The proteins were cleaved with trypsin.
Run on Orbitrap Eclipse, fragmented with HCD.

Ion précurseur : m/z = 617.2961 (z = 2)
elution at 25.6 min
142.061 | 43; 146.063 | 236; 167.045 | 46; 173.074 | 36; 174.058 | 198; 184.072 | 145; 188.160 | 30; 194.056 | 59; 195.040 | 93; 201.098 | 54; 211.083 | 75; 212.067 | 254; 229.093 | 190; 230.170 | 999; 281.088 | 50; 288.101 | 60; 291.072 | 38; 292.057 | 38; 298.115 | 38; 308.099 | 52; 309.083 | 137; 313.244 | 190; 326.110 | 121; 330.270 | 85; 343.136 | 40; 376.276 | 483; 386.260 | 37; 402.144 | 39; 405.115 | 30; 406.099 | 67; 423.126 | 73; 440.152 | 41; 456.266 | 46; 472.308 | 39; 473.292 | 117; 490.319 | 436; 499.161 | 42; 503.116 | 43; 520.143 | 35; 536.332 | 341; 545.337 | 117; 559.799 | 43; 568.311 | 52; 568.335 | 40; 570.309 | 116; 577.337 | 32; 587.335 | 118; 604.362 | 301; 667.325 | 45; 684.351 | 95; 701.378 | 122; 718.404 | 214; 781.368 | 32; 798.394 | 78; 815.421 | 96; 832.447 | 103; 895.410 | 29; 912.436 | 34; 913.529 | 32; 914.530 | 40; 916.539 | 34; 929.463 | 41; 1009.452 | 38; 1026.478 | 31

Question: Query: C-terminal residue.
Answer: Lysine, i.e. K.

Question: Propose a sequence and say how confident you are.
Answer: {"(+42.01)-MNNNNNNK(+229.16)": "confident"}

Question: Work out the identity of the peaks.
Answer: a1 146.063; b1 174.058; cleaved tag 230.170; b2 288.101; NNN internal 343.136; y1 376.276; b3 402.144; y2-H2O 472.308; y2-NH3 473.292; y2 490.319; b4-NH3 499.161; y3-NH3 587.335; y3 604.362; y4-NH3 701.378; y4 718.404; y5-NH3 815.421; y5 832.447; y6-NH3 929.463

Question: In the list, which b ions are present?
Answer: b1, b2 and b3.

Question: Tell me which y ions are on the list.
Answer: y1, y2, y3, y4 and y5.

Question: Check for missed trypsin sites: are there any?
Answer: Count: 0.